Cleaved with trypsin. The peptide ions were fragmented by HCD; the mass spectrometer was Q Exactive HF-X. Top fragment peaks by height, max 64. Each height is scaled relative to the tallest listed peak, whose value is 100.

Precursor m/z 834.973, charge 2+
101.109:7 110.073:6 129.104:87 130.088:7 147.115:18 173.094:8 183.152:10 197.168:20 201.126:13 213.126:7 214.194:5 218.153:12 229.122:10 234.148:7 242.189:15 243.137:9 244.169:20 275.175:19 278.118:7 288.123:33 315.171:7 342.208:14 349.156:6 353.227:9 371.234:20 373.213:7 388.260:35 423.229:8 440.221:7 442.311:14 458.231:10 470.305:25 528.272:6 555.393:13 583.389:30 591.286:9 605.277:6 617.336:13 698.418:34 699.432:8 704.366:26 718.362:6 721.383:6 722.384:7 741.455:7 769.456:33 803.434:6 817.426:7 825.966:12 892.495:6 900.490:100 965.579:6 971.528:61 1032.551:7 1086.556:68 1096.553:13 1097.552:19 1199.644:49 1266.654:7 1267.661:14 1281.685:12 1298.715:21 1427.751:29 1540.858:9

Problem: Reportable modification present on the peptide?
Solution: No modification to report.

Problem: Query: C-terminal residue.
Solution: Lysine, written K.

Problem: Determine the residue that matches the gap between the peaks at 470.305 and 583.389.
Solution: Gap: 113.084 | Match: leucine or isoleucine (L/I) | Residue mass: 113.084

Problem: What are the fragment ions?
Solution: y1 147.12, y2 218.15, y3 275.18, y4 388.26, y7 617.34, y8 704.37, y9 803.43, y10 900.49, y11 971.53, y12 1086.56, y13 1199.64, y14 1298.72, y15 1427.75, b2 242.19, b3 371.23, b4 470.31, b5 583.39, b6 698.42, b7 769.46, b9 965.58, b13 1281.69, y1-H2O 129.10, y1-NH3 130.09, y2-NH3 201.13, a1 101.11, a2 214.19, a4 442.31, a5 555.39, a7 741.46, prec-H2O²⁺ 825.97, int EV 229.12, int IE 243.14, int IEV 342.21

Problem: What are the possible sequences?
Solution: KIEVLDAPVSGGDLGAK [99%]

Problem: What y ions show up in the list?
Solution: y1, y2, y3, y4, y7, y8, y9, y10, y11, y12, y13, y14 and y15.

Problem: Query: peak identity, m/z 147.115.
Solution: m/z 147.115 is labelled y1, which refers to the last residue (K), charge 1+.

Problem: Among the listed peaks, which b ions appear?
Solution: b2, b3, b4, b5, b6, b7, b9 and b13.